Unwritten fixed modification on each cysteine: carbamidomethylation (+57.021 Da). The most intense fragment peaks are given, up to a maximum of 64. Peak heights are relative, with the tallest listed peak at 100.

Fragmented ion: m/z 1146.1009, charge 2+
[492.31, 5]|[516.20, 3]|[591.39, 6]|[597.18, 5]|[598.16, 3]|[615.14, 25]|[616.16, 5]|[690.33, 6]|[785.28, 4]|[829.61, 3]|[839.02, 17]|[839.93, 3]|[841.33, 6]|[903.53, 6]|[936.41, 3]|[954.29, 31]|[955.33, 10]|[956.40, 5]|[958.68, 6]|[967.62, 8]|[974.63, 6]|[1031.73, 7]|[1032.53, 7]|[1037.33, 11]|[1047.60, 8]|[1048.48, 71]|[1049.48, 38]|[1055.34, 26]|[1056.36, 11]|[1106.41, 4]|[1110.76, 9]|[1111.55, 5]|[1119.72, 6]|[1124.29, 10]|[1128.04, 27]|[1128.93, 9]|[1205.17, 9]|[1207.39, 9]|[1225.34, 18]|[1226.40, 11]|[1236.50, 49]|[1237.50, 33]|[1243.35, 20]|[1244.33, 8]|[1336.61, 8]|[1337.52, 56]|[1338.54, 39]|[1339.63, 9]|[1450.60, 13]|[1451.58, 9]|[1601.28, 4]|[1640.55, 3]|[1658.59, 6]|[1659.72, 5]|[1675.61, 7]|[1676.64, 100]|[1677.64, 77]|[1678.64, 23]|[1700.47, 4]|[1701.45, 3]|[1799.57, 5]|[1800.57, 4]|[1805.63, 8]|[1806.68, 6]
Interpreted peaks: y4 492.31; y5 +V 591.39; y6 +V 690.33; y9 +PNF 1048.48; y11 +ST 1236.50; y12 +T 1337.52; y13 +L 1450.60; y15 +PE 1676.64; y15^2+ 839.02; y16 +E 1805.63; y16^2+ 903.53; b5 615.14; b7 +PE 841.33; b8 +L 954.29; b9 +T 1055.34; b11 +ST 1243.35; b15 1700.47; b16 +V 1799.57; b5-18 597.18; b9-18 1037.33; b10-18 1124.29; b11-18 1225.34; b5 isotope 616.16; b8 isotope 955.33; y9 isotope 1049.48; b9 isotope 1056.36; y11 isotope 1237.50; b11 isotope 1244.33; y12 isotope 1338.54; y13 isotope 1451.58; y15 isotope 1677.64; b15 isotope 1701.45; b16 isotope 1800.57; y16 isotope 1806.68
Best hit: VEEQEPELTSTPNFVVEVIK[+4.0251] (confidence 0.99)
Precursor mass error: -0.4 ppm
Bonds covered: 9 of 19
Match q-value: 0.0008
Organism: Homo sapiens
Residues the ladder does not order: V1-Q4, P6-E7, S10-T11, P12-F14, E17-K20

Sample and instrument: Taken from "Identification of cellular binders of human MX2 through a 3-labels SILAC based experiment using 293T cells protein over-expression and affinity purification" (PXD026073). organism=Homo sapiens. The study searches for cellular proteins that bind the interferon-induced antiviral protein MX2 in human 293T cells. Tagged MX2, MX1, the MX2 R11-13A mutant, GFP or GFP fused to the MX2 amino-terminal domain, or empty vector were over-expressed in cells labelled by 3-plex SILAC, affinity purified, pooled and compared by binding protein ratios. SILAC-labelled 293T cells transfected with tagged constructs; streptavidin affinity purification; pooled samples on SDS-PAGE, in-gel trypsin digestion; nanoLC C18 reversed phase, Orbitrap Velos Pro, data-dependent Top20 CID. Sample details: strain: 293T; material: cell lysate; extract: streptavidin affinity purification. The peptides result from digestion with trypsin. Data were collected on LTQ Orbitrap Velos. Expect fragment mass errors of up to 0.5 m/z.